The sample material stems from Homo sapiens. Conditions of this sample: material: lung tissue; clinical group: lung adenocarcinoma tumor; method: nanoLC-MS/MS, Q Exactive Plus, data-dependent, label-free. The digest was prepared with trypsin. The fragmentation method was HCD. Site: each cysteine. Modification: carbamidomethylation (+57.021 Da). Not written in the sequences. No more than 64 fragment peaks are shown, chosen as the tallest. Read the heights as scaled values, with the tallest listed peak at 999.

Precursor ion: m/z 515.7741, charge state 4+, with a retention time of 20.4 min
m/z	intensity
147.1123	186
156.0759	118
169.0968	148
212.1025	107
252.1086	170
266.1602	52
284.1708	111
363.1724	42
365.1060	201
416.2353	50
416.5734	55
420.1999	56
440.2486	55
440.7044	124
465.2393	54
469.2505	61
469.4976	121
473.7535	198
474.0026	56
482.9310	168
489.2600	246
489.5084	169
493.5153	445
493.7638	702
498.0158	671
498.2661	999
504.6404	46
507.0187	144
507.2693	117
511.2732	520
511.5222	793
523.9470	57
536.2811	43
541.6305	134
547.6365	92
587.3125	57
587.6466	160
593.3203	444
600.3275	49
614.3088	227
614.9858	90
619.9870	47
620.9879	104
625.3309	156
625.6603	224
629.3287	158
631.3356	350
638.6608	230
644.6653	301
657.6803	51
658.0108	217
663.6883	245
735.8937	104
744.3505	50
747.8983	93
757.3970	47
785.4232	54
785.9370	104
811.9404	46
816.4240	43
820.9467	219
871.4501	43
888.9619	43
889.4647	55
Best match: APNHAVVTRKDKEACVHK
Assignment confidence: 0.99
Mods: only the fixed ones
Elemental formula: C87H146N30O26S
Theoretical neutral mass: 2059.0745 Da
Precursor mass error: -3.5 ppm
Explained intensity: 55%
Protein: Serotransferrin (TF, P02787)
Taxon: Homo sapiens
Precursor neutral mass: 2059.067 Da
Stretches of unproven order: V7-D11, K12-E13, A14-V16
Fragment annotation: y1 147.11, b2 169.10, y2-H2O 266.16, y2 284.17, y6-H2O 2+ 363.17, b4 420.20, y16 4+ 473.75, y16 4+ isotope 474.00, b13 3+ 482.93, y17 4+ 498.02, y17 4+ isotope 498.27, prec-H2O 4+ 511.27, prec-NH3 4+ 511.52, y13 3+ 523.95, y14 3+ 547.64, y15 3+ 593.32, y5 614.31, y16 3+ 631.34, b17 3+ 638.66, y17 3+ 663.69, y12 2+ 735.89, y13 2+ 785.42, y14-H2O 2+ 811.94, y14 2+ 820.95, y7 871.45, b16 2+ 888.96, y15 2+ 889.46